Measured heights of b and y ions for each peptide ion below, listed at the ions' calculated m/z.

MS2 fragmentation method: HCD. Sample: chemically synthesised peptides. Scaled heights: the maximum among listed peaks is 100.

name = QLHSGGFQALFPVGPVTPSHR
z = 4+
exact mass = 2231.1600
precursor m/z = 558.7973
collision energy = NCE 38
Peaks
- (1046.574,11) <y10>
- (1039.532,11) <b10>
- (949.521,19) <y9>
- (926.448,31) <b9>
- (855.411,14) <b8>
- (850.453,100) <y8>
- (793.432,36) <y7>
- (727.352,27) <b7>
- (696.379,10) <y6>
- (597.325,55) <y11(2+)>
- (597.310,55) <y5>
- (580.284,18) <b6>
- (523.791,40) <y10(2+)>
- (520.270,6) <b10(2+)>
- (496.263,80) <y4>
- (475.264,7) <y9(2+)>
- (466.241,4) <b4>
- (463.728,17) <b9(2+)>
- (428.209,28) <b8(2+)>
- (425.730,21) <y8(2+)>
- (399.210,8) <y3>
- (397.219,15) <y7(2+)>
- (379.209,11) <b3>
- (364.180,8) <b7(2+)>
- (312.178,3) <y2>
- (299.159,3) <y5(2+)>
- (284.156,4) <y8(3+)>
- (248.635,12) <y4(2+)>
- (242.150,6) <b2>
- (175.119,25) <y1>
END

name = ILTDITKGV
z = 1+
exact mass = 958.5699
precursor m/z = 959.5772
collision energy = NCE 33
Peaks
- (846.493,6) <y8>
- (842.498,16) <b8>
- (785.477,9) <b7>
- (733.409,8) <y7>
- (657.382,11) <b6>
- (632.361,9) <y6>
- (556.334,12) <b5>
- (517.334,9) <y5>
- (443.250,100) <b4>
- (404.250,38) <y4>
- (328.223,12) <b3>
- (303.203,50) <y3>
- (227.175,66) <b2>
END

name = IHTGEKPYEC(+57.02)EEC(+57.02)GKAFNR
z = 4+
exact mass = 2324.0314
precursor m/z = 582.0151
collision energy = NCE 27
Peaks
- (981.457,1) <y8>
- (894.396,1) <y14(2+)>
- (852.414,2) <y7>
- (830.348,24) <y13(2+)>
- (781.822,5) <y12(2+)>
- (737.990,6) <y18(3+)>
- (737.319,2) <b12(2+)>
- (700.290,5) <y11(2+)>
- (692.303,100) <y17(3+)>
- (672.798,1) <b11(2+)>
- (666.357,1) <b6>
- (658.621,12) <y16(3+)>
- (635.769,6) <y10(2+)>
- (635.362,1) <y5>
- (608.277,1) <b10(2+)>
- (596.599,3) <y14(3+)>
- (555.753,2) <y9(2+)>
- (553.901,10) <y13(3+)>
- (538.262,2) <b5>
- (507.267,8) <y4>
- (491.232,3) <y8(2+)>
- (463.740,1) <b8(2+)>
- (436.230,3) <y3>
- (426.711,5) <y7(2+)>
- (352.198,3) <b3>
- (346.696,1) <y6(2+)>
- (318.185,1) <y5(2+)>
- (289.162,1) <y2>
- (251.150,29) <b2>
- (175.119,1) <y1>
END

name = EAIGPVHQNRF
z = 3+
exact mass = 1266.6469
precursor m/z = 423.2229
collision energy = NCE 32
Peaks
- (954.490,6) <y8>
- (897.469,6) <y7>
- (800.416,24) <y6>
- (701.348,64) <y5>
- (564.289,50) <y4>
- (534.291,10) <y9(2+)>
- (477.749,100) <y8(2+)>
- (449.238,25) <y7(2+)>
- (436.230,15) <y3>
- (400.712,8) <y6(2+)>
- (351.178,60) <y5(2+)>
- (201.087,7) <b2>
- (166.086,95) <y1>
END

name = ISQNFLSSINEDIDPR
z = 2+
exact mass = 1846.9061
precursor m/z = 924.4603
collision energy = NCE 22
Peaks
- (1647.797,1) <y14>
- (1576.749,19) <b14>
- (1519.739,6) <y13>
- (1461.722,6) <b13>
- (1405.696,7) <y12>
- (1348.638,3) <b12>
- (1258.627,25) <y11>
- (1233.611,4) <b11>
- (1145.543,43) <y10>
- (1104.568,2) <b10>
- (1058.511,23) <y9>
- (990.525,5) <b9>
- (971.479,10) <y8>
- (877.441,3) <b8>
- (867.918,7) <y15(2+)>
- (858.395,28) <y7>
- (824.402,12) <y14(2+)>
- (790.409,5) <b7>
- (760.373,1) <y13(2+)>
- (744.352,6) <y6>
- (703.377,17) <b6>
- (629.817,1) <y11(2+)>
- (615.310,10) <y5>
- (590.293,24) <b5>
- (573.275,8) <y10(2+)>
- (500.283,5) <y4>
- (486.243,1) <y8(2+)>
- (443.225,7) <b4>
- (387.199,21) <y3>
- (329.182,2) <b3>
- (272.172,100) <y2>
- (201.123,1) <b2>
END

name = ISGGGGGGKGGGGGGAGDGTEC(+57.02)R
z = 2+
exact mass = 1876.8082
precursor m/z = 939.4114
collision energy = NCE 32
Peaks
- (1392.592,10) <y16>
- (1256.561,43) <b18>
- (1207.476,94) <y14>
- (1150.454,30) <y13>
- (1093.433,19) <y12>
- (1084.513,7) <b16>
- (1036.411,8) <y11>
- (979.390,13) <y10>
- (922.368,12) <y9>
- (899.433,7) <b13>
- (882.869,86) <y22(2+)>
- (865.347,11) <y8>
- (839.353,67) <y21(2+)>
- (810.843,27) <y20(2+)>
- (794.310,17) <y7>
- (785.390,11) <b11>
- (782.332,15) <y19(2+)>
- (753.821,13) <y18(2+)>
- (728.369,14) <b10>
- (725.310,11) <y17(2+)>
- (696.800,8) <y16(2+)>
- (671.347,24) <b9>
- (668.289,10) <y15(2+)>
- (622.261,100) <y5>
- (565.240,5) <y4>
- (543.252,8) <b8>
- (464.192,7) <y3>
- (335.150,32) <y2>
- (175.119,10) <y1>
END

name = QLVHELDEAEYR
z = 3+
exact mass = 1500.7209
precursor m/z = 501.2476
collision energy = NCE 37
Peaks
- (1161.517,2) <y9>
- (1024.458,19) <y8>
- (895.416,26) <y7>
- (835.431,2) <b7>
- (782.332,49) <y6>
- (667.305,48) <y5>
- (630.796,2) <y10(2+)>
- (607.320,4) <b5>
- (581.262,9) <y9(2+)>
- (538.262,69) <y4>
- (478.277,3) <b4>
- (467.225,52) <y3>
- (341.218,2) <b3>
- (338.182,100) <y2>
- (242.150,5) <b2>
- (239.642,2) <b4(2+)>
- (175.119,43) <y1>
END

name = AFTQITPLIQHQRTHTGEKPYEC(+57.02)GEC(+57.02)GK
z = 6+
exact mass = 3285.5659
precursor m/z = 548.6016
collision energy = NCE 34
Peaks
- (1099.418,72) <y9>
- (1002.366,24) <y8>
- (875.748,9) <y22(3+)>
- (843.397,40) <y21(3+)>
- (839.302,31) <y7>
- (805.702,67) <y20(3+)>
- (768.008,35) <y19(3+)>
- (757.816,13) <y13(2+)>
- (725.322,47) <y18(3+)>
- (710.260,56) <y6>
- (679.635,24) <y17(3+)>
- (644.346,11) <b17(3+)>
- (636.949,7) <y16(3+)>
- (614.260,15) <y10(2+)>
- (561.303,50) <b5>
- (550.229,99) <y5>
- (550.213,99) <y9(2+)>
- (493.208,12) <y4>
- (448.219,71) <b4>
- (364.165,72) <y3>
- (355.633,9) <y6(2+)>
- (320.160,39) <b3>
- (219.113,100) <b2>
- (204.134,42) <y2>
- (147.113,47) <y1>
END

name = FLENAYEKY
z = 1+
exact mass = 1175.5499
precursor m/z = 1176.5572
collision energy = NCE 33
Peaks
- (1029.489,4) <y8>
- (995.483,5) <b8>
- (916.405,16) <y7>
- (867.388,16) <b7>
- (787.362,28) <y6>
- (738.346,23) <b6>
- (673.319,28) <y5>
- (602.282,50) <y4>
- (575.282,100) <b5>
- (504.245,31) <b4>
- (439.219,24) <y3>
- (390.202,31) <b3>
- (310.176,77) <y2>
- (261.160,50) <b2>
END

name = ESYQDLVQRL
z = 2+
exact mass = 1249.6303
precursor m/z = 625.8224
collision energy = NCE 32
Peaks
- (1121.595,3) <y9>
- (1034.563,16) <y8>
- (871.500,52) <y7>
- (743.441,100) <y6>
- (736.315,1) <b6>
- (628.414,55) <y5>
- (623.231,3) <b5>
- (517.785,3) <y8(2+)>
- (515.330,67) <y4>
- (508.204,1) <b4>
- (436.253,3) <y7(2+)>
- (416.262,53) <y3>
- (380.145,2) <b3>
- (314.711,1) <y5(2+)>
- (288.203,24) <y2>
- (217.082,9) <b2>
- (132.102,1) <y1>
END

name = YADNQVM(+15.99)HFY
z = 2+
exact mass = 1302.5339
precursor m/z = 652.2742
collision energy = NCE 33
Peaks
- (1140.478,20) <y9>
- (1122.467,4) <b9>
- (1069.441,45) <y8>
- (975.399,5) <b8>
- (954.414,25) <y7>
- (840.371,10) <y6>
- (838.340,4) <b7>
- (712.312,41) <y5>
- (691.305,4) <b6>
- (613.244,63) <y4>
- (592.236,13) <b5>
- (488.203,4) <b8(2+)>
- (466.208,100) <y3>
- (464.178,23) <b4>
- (350.135,34) <b3>
- (329.150,21) <y2>
- (235.108,83) <b2>
- (182.081,16) <y1>
END

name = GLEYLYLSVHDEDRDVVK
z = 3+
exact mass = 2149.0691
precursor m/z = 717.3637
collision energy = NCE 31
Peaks
- (1411.718,1) <y12>
- (1298.634,10) <y11>
- (1211.601,3) <y10>
- (1112.533,19) <y9>
- (990.489,41) <y16(2+)>
- (975.474,8) <y8>
- (939.482,1) <b8>
- (925.968,66) <y15(2+)>
- (860.447,7) <y7>
- (844.436,60) <y14(2+)>
- (787.894,100) <y13(2+)>
- (739.366,1) <b6>
- (731.405,3) <y6>
- (706.362,46) <y12(2+)>
- (649.820,36) <y11(2+)>
- (616.378,10) <y5>
- (606.304,8) <y10(2+)>
- (576.303,5) <b5>
- (556.770,14) <y9(2+)>
- (463.219,9) <b4>
- (460.277,1) <y4>
- (345.250,4) <y3>
- (300.155,33) <b3>
- (246.181,7) <y2>
- (173.128,1) <y3(2+)>
- (171.113,51) <b2>
- (147.113,12) <y1>
END

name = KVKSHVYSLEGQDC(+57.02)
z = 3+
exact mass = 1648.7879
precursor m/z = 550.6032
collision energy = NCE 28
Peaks
- (1228.668,2) <b11>
- (1171.647,2) <b10>
- (1042.604,3) <b9>
- (929.520,2) <b8>
- (842.488,4) <b7>
- (761.354,1) <y13(2+)>
- (736.381,29) <b13(2+)>
- (678.867,28) <b12(2+)>
- (614.838,16) <b11(2+)>
- (608.198,1) <y5>
- (586.327,46) <b10(2+)>
- (580.357,3) <b5>
- (521.806,20) <b9(2+)>
- (479.155,2) <y4>
- (465.264,8) <b8(2+)>
- (443.298,1) <b4>
- (422.134,1) <y3>
- (421.748,3) <b7(2+)>
- (356.266,2) <b3>
- (340.216,3) <b6(2+)>
- (294.075,73) <y2>
- (290.682,1) <b5(2+)>
- (228.171,4) <b2>
- (179.048,100) <y1>
END